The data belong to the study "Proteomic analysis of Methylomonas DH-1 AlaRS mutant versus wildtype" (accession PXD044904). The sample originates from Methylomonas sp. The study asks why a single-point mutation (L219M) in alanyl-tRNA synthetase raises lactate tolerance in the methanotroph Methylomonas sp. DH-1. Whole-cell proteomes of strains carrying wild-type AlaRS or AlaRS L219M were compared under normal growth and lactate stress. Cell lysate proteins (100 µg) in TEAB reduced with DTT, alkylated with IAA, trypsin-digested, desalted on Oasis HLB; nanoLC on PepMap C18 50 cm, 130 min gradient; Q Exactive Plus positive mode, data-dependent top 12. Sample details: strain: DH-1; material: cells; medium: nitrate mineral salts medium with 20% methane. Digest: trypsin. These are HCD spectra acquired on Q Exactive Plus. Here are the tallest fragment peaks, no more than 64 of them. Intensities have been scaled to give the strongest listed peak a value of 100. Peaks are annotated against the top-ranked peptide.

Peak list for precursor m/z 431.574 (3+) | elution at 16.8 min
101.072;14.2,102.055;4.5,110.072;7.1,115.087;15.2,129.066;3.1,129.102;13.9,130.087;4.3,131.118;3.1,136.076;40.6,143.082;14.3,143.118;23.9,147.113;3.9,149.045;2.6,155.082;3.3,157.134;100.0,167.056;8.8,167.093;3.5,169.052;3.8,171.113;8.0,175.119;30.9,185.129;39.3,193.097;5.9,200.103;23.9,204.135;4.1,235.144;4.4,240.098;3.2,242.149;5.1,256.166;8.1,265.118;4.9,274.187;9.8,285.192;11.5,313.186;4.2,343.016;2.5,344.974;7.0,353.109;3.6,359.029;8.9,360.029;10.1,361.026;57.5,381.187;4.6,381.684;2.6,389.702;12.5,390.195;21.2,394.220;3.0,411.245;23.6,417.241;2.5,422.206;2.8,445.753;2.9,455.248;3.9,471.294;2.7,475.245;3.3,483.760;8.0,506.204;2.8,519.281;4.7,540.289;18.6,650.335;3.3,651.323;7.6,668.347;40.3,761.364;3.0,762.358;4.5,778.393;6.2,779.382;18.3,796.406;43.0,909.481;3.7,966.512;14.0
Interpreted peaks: 175.12: y1, 274.19: y2, 411.25: y3, 540.29: y4, 668.35: y5, 796.41: y6, 455.25: y7++, 966.51: y8, 483.76: y8++, 519.28: y9++, 185.13: b2, 256.17: b3, 394.22: y3-NH3, 650.34: y5-H2O, 651.32: y5-NH3, 778.39: y6-H2O, 779.38: y6-NH3, 389.70: y6-H2O++, 390.20: y6-NH3++, 475.25: y8-NH3++, 157.13: a2, 115.09: AA-CO internal, 129.07: AG internal, 143.08: AA internal, 143.12: GL-CO internal, 171.11: GL internal, 200.10: AAG internal, 242.15: LQ internal, 313.19: LAAG internal, 101.07: imm. Q, 102.06: imm. E, 110.07: imm. H
Rank 1: ALAAGLQQEHVR
Confidence: 0.99
Modifications: none | Calculated monoisotopic mass: 1291.6997 Da | Share of listed intensity explained: 69% | Backbone bonds with an ion: 10 of 11 | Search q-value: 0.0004 | Precursor neutral mass: 1291.700 Da